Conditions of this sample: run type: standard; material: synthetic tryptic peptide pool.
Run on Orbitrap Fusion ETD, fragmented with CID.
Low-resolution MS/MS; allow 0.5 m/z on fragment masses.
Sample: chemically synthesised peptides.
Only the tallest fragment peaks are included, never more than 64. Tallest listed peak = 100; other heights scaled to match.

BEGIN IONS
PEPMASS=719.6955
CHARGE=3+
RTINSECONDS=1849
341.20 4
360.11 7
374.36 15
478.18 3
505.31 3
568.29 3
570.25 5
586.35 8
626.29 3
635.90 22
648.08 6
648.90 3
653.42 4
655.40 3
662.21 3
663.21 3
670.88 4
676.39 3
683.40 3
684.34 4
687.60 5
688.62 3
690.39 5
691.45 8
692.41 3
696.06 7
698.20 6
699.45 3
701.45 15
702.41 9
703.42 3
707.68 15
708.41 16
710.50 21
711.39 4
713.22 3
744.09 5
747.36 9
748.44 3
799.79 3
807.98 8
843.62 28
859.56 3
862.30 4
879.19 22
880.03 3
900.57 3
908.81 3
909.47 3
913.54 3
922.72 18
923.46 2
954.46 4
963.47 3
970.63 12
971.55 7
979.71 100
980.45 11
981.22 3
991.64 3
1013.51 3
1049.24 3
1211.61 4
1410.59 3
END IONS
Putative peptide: AQNSAAQAAIQGALN(deam)GPDHPPK (0.95)
Formula: C91H145N29O32 | Calculated mass: 2156.0610 Da | Precursor mass error: +1.7 ppm | Bonds covered: 12 of 21 | Measured neutral mass: 2156.065 Da | Order not fixed by the main ion series: A1-Q2, A9-L14, P17-D18, P20-K22
Explained peaks: y(3) at 341.20, y(4) at 478.18, y(6) at 690.39, y(7) at 747.36, y(7)++ at 374.36, y(8) at 862.30, y(14)++ at 708.41, y(15)++ at 744.09, y(16)++ at 807.98, y(17)++ at 843.62, y(18)++ at 879.19, y(18)+++ at 586.35, y(19)++ at 922.72, y(20)++ at 979.71, b(15) at 1410.59, y(20)-H2O++ at 970.63, y(7) isotope at 748.44